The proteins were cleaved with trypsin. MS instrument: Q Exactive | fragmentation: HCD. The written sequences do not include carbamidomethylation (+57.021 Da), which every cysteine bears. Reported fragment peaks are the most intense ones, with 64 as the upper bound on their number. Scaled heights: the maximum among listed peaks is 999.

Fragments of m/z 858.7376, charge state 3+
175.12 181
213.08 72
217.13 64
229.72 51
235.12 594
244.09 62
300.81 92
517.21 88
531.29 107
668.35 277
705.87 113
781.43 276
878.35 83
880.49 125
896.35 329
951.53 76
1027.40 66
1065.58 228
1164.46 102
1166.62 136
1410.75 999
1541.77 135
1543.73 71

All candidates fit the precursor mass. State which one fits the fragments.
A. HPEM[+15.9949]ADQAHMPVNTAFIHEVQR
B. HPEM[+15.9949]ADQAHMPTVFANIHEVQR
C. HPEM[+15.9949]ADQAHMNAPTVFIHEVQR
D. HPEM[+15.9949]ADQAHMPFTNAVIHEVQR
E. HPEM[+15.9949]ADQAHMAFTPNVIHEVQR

Answer D: HPEM[+15.9949]ADQAHMPFTNAVIHEVQR.

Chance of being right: 99%
Fragment matches: 1410.75 -> y12; 235.12 -> b2; 896.35 -> b8; 668.35 -> y5; 781.43 -> y6; 1065.58 -> y9; 175.12 -> y1; 1166.62 -> y10; 1541.77 -> y13; 880.49 -> y7; 705.87 -> y12++; 531.29 -> y4; 1164.46 -> b10; 517.21 -> b9++; 878.35 -> b8-H2O; 951.53 -> y8; 244.09 -> internal DQ